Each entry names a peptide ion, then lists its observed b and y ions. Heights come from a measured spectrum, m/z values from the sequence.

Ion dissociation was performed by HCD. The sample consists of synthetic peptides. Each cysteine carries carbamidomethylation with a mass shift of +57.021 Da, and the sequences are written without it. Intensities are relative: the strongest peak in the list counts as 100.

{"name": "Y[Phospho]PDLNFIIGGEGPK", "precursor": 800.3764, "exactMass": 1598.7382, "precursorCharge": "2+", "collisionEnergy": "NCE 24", "mzs": [147.113, 244.166, 301.187, 341.090, 456.117, 487.251, 544.273, 569.201, 657.357, 678.862, 683.244, 770.441, 830.312, 917.509, 943.396, 1031.552, 1056.480, 1144.636, 1259.663, 1299.566], "intensities": [4, 4, 28, 50, 18, 9, 83, 37, 83, 39, 37, 71, 37, 56, 30, 100, 37, 21, 23, 11], "label": ["y1", "y2", "y3", "b2", "b3", "y5", "y6", "b4", "y7", "y13(2+)", "b5", "y8", "b6", "y9", "b7", "y10", "b8", "y11", "y12", "b11"]}

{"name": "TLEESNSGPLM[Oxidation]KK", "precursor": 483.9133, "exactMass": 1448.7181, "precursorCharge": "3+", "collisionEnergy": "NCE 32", "mzs": [147.113, 215.139, 268.167, 275.208, 316.694, 344.182, 345.204, 388.720, 422.243, 445.742, 473.224, 489.258, 535.327, 553.779, 618.300, 632.380, 674.842, 689.401, 776.433, 890.476, 977.508, 1106.551], "intensities": [21, 100, 2, 23, 12, 7, 7, 15, 18, 13, 2, 52, 6, 43, 100, 32, 16, 38, 29, 11, 22, 4], "label": ["y1", "b2", "y4(2+)", "y2", "y5(2+)", "b3", "y6(2+)", "y7(2+)", "y3", "y8(2+)", "b4", "y9(2+)", "y4", "y10(2+)", "y11(2+)", "y5", "y12(2+)", "y6", "y7", "y8", "y9", "y10"]}

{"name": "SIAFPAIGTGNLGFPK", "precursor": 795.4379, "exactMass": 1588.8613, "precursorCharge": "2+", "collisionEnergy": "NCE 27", "mzs": [201.123, 244.166, 272.160, 391.234, 419.229, 448.255, 502.282, 516.282, 561.340, 586.327, 587.319, 659.861, 700.403, 732.404, 833.452, 890.473, 1003.557, 1074.594, 1171.647, 1318.715, 1389.753], "intensities": [24, 11, 73, 17, 13, 3, 1, 2, 1, 65, 4, 24, 3, 5, 5, 36, 12, 9, 100, 5, 6], "label": ["b2", "y2", "b3", "y3", "b4", "y4", "y10(2+)", "b5", "y5", "y12(2+)", "b6", "y13(2+)", "b7", "y7", "y8", "y9", "y10", "y11", "y12", "y13", "y14"]}

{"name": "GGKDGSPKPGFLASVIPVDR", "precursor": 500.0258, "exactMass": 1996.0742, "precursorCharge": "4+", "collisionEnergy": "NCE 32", "mzs": [175.119, 243.145, 243.637, 290.146, 300.179, 358.172, 389.214, 486.267, 499.293, 502.226, 514.762, 571.304, 599.351, 606.822, 650.338, 698.420, 699.872, 727.373, 785.452], "intensities": [12, 1, 21, 3, 2, 3, 6, 100, 3, 8, 8, 10, 12, 8, 15, 1, 5, 3, 3], "label": ["y1", "b3", "y4(2+)", "y2", "y5(2+)", "b4", "y3", "y4", "y14(3+)", "b6", "b11(2+)", "b12(2+)", "y5", "b13(2+)", "b14(2+)", "y6", "b15(2+)", "b8", "y7"]}

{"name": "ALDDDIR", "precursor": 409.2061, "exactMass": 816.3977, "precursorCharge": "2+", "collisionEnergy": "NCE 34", "mzs": [175.119, 185.128, 288.203, 403.230, 518.257, 633.284, 746.368], "intensities": [17, 9, 100, 12, 14, 60, 5], "label": ["y1", "b2", "y2", "y3", "y4", "y5", "y6"]}

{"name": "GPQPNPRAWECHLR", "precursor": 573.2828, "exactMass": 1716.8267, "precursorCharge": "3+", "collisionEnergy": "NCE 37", "mzs": [155.081, 175.119, 283.140, 288.203, 425.262, 585.293, 612.806, 669.828, 714.335, 718.354, 782.383, 900.414, 971.452], "intensities": [18, 18, 3, 3, 3, 7, 14, 5, 4, 100, 9, 3, 6], "label": ["b2", "y1", "b3", "y2", "y3", "y4", "y9(2+)", "y10(2+)", "y5", "y11(2+)", "y12(2+)", "y6", "y7"]}

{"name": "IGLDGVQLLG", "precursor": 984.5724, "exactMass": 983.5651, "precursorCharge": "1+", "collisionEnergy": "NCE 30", "mzs": [171.113, 189.123, 284.197, 399.224, 430.266, 456.245, 555.314, 683.372, 796.456, 909.540], "intensities": [18, 13, 30, 42, 18, 27, 82, 96, 100, 29], "label": ["b2", "y2", "b3", "b4", "y4", "b5", "b6", "b7", "b8", "b9"]}

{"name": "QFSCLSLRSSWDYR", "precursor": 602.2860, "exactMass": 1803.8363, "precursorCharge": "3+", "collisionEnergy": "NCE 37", "mzs": [175.119, 276.134, 338.182, 363.166, 453.209, 541.773, 585.289, 639.289, 641.831, 721.846, 726.321, 765.362, 813.353, 838.896], "intensities": [14, 2, 100, 1, 2, 2, 17, 2, 14, 9, 3, 28, 6, 2], "label": ["y1", "b2", "y2", "b3", "y3", "y8(2+)", "y9(2+)", "y4", "y10(2+)", "y11(2+)", "y5", "y12(2+)", "y6", "y13(2+)"]}

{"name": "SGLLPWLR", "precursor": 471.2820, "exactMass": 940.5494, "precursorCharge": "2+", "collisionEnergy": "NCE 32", "mzs": [145.061, 175.119, 258.145, 286.171, 288.203, 342.713, 371.229, 474.282, 571.335, 684.419, 797.503, 854.525], "intensities": [3, 8, 42, 15, 2, 2, 2, 5, 100, 19, 3, 1], "label": ["b2", "y1", "b3", "y4(2+)", "y2", "y5(2+)", "b4", "y3", "y4", "y5", "y6", "y7"]}

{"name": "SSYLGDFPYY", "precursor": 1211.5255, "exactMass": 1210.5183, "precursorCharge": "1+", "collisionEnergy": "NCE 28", "mzs": [338.135, 345.145, 442.197, 451.219, 508.240, 589.266, 623.267, 761.314, 770.336, 867.388, 874.398, 1030.452, 1037.461], "intensities": [15, 15, 100, 10, 4, 40, 17, 2, 19, 5, 7, 4, 2], "label": ["b3", "y2", "y3", "b4", "b5", "y4", "b6", "y6", "b7", "b8", "y7", "b9", "y8"]}

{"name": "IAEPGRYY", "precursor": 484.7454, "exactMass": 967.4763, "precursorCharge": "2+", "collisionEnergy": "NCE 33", "mzs": [182.081, 185.128, 314.171, 328.164, 345.145, 558.267, 655.320, 784.362, 855.400], "intensities": [7, 37, 4, 15, 3, 10, 100, 26, 35], "label": ["y1", "b2", "b3", "y5(2+)", "y2", "y4", "y5", "y6", "y7"]}

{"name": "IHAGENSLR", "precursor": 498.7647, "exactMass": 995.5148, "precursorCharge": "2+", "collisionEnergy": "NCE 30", "mzs": [175.119, 251.150, 322.187, 442.223, 489.278, 618.321, 675.342, 746.379, 883.438], "intensities": [3, 44, 11, 94, 4, 2, 29, 100, 3], "label": ["y1", "b2", "b3", "y8(2+)", "y4", "y5", "y6", "y7", "y8"]}

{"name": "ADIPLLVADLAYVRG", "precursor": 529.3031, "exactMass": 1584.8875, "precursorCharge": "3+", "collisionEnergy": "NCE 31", "mzs": [187.071, 247.640, 283.158, 300.155, 331.209, 397.208, 494.272, 510.292, 565.309, 623.376, 643.877, 678.393, 722.445, 793.420, 864.457, 908.509, 963.526, 1076.610], "intensities": [15, 6, 4, 13, 25, 5, 83, 19, 100, 20, 10, 28, 17, 34, 51, 5, 23, 17], "label": ["b2", "y4(2+)", "y5(2+)", "b3", "y3", "b4", "y4", "b5", "y5", "b6", "y12(2+)", "y6", "b7", "y7", "y8", "b9", "y9", "y10"]}

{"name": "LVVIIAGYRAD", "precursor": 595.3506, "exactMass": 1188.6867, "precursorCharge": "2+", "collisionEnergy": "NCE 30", "mzs": [134.045, 205.082, 213.160, 312.228, 361.183, 383.198, 425.312, 524.246, 538.396, 581.268, 609.433, 652.305, 765.389, 878.473, 977.541, 985.619, 1076.610], "intensities": [1, 1, 100, 71, 4, 3, 27, 7, 4, 60, 2, 88, 88, 51, 49, 1, 2], "label": ["y1", "y2", "b2", "b3", "y3", "y7(2+)", "b4", "y4", "b5", "y5", "b6", "y6", "y7", "y8", "y9", "b9", "y10"]}